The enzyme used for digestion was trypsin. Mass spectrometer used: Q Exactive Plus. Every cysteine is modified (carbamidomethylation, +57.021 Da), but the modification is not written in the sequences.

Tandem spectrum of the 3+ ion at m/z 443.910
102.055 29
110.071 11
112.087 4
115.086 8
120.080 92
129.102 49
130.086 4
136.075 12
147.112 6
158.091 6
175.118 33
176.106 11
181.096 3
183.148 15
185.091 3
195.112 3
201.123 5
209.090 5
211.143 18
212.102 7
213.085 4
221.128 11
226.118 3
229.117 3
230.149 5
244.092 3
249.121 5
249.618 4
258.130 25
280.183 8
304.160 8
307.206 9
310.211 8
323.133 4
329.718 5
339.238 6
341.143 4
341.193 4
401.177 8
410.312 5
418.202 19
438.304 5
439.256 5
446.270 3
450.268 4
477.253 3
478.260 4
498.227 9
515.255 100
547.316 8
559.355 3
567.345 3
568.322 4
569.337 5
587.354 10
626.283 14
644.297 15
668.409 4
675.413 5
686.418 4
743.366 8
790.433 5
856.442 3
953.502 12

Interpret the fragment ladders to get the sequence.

Neutral precursor mass: 1328.708 Da, from m/z 443.910 at charge 3+.

y series, C-terminal end first, starting from the mass of water plus a proton (19.018):
y1 175.118: +156.100 = R
y2 304.160: +129.042 = E
y3 418.202: +114.042 = N
y4 515.255: +97.053 = P
y5 644.297: +129.042 = E
y6 743.366: +99.069 = V
y7 856.442: +113.076 = L/I
y8 953.502: +97.060 = P
Spacing between the final y ion and MH+: 376.21 = an unassigned stretch

b ions: N-terminus first, starting mass one proton (1.007):
b2 249.121: +248.114 = possibly F + T (order not shown)
b ion 587.354: +338.233 = an unassigned stretch
b ion 686.418: +99.064 = V

b 249.121 plus y 953.502 differs from the neutral mass plus two protons by 128.10 = K

So far the sequence reads {248.114}KPLVEPNER, with masses in place of the unread parts. L = Leu or Ile.

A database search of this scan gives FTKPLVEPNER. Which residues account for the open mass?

248.114 Da is FT, whose residues add up to 248.116.
The whole peptide comes to 1328.709 Da, against 1328.708 measured.

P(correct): 0.99
Labelled peaks: 515.26 = y4+, 120.08 = Imm-F, 175.12 = y1+, 102.06 = Imm-E, 258.13 = y4++, 418.20 = y3+, 211.14 = internal-PL, 183.15 = internal-PL-CO, 644.30 = y5+, 626.28 = y5-H2O+, 953.50 = y8+, 221.13 = a2+, 587.35 = b5+, 498.23 = y4-NH3+, 743.37 = y6+, 310.21 = internal-PLV, 304.16 = y2+, 401.18 = y3-NH3+, 212.10 = internal-PN, 339.24 = internal-KPL, 158.09 = y1-NH3+, 438.30 = internal-KPLV, 201.12 = internal-VE-CO, 249.12 = b2+, 439.26 = internal-PLVE, 230.15 = internal-TK, 569.34 = b5-H2O+, 668.41 = b6-H2O+, 112.09 = Imm-R-NH3, 249.62 = y4-NH3++, 323.13 = internal-EPN-H2O, 686.42 = b6+, 341.14 = internal-EPN, 856.44 = y7+, 477.25 = y8++, 244.09 = internal-NE, 229.12 = internal-VE, 559.36 = a5+